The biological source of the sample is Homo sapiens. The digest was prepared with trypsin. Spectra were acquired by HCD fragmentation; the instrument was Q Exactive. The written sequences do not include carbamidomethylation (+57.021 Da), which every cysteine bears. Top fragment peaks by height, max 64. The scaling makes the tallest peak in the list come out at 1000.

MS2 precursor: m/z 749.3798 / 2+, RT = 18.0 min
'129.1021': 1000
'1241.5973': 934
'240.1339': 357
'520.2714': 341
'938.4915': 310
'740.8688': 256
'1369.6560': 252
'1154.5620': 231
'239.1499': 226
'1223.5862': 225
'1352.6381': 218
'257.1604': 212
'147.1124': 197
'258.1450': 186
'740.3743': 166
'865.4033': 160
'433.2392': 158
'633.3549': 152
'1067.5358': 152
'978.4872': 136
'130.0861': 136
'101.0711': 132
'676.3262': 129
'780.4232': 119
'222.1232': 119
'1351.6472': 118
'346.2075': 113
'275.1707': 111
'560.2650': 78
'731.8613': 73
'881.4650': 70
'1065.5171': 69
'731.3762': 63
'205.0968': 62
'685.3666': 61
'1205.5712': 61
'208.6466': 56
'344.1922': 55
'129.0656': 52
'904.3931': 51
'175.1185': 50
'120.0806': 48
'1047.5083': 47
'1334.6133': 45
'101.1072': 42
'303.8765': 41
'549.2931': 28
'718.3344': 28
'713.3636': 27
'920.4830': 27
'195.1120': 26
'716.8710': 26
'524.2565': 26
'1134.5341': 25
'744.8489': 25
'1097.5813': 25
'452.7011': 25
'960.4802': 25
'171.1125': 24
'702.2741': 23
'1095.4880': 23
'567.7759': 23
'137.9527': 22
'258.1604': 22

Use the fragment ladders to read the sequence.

A neutral mass of 1496.745 Da follows from the precursor at m/z 749.3798 with charge 2+.

From the C-terminus, the y series, with water plus one proton (19.018) as its origin:
y1 147.1124: +128.0946 = K
y2 275.1707: +128.0583 = Q
y3 346.2075: +71.0368 = A
y4 433.2392: +87.0317 = S
y5 520.2714: +87.0322 = S
y6 633.3549: +113.0835 = L/I
y7 780.4232: +147.0683 = F
y8 881.4650: +101.0418 = T
y9 938.4915: +57.0265 = G
y10 1067.5358: +129.0443 = E
y11 1154.5620: +87.0262 = S
y12 1241.5973: +87.0353 = S
y13 1369.6560: +128.0587 = Q
Beyond the last y ion, up to the whole peptide (MH+): 128.10 = K

b-ion ladder, read starting at the N-terminus, from a single proton (1.007):
b2 257.1604: +256.1531 = a gap that may be K + Q (this step gives no order)
b3 344.1922: +87.0318 = S
b5 560.2650: +216.0728 = a gap that may be D + T, or E + S (this step gives no order)
b7 718.3344: +158.0694 = a gap that may be A + S, or G + T (this step gives no order)
b8 865.4033: +147.0689 = F
b9 978.4872: +113.0839 = L/I
b10 1065.5171: +87.0299 = S
b12 1223.5862: +158.0691 = a gap that may be A + S, or G + T (this step gives no order)
b13 1351.6472: +128.0610 = Q
What is left from the last b ion to MH+ less water: 128.09 = K

Match = KQSSEGTFLSSAQK, mass (calc.) = 1496.747 Da. Telling L from I takes more than these masses.

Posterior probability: 0.99
Annotated peaks: y1 +K = 147.1124; y2 +Q = 275.1707; y3 +A = 346.2075; y4 +S = 433.2392; y5 +S = 520.2714; y6 +L = 633.3549; y7 +F = 780.4232; y8 +T = 881.4650; y9 +G = 938.4915; y10 +E = 1067.5358; y11 +S = 1154.5620; y12 +S = 1241.5973; y13 +Q = 1369.6560; b2 +KQ = 257.1604; b3 +S = 344.1922; b5 +SE = 560.2650; b7 +GT = 718.3344; b8 +F = 865.4033; b9 +L = 978.4872; b10 +S = 1065.5171; b12 +SA = 1223.5862; b13 +Q = 1351.6472; b13^2 = 676.3262; y1-H2O = 129.1021; y1-NH3 = 130.0861; y2-NH3 = 258.1450; y9-H2O = 920.4830; y13-NH3 = 1352.6381; b2-H2O = 239.1499; b2-NH3 = 240.1339; b9-H2O = 960.4802; b10-H2O = 1047.5083; b10-H2O^2 = 524.2565; b11-H2O = 1134.5341; b11-H2O^2 = 567.7759; b12-H2O = 1205.5712; b13-NH3 = 1334.6133; a1 = 101.1072; precursor-H2O^2 = 740.3743; precursor-NH3^2 = 740.8688; imm. Q = 101.0711; imm. F = 120.0806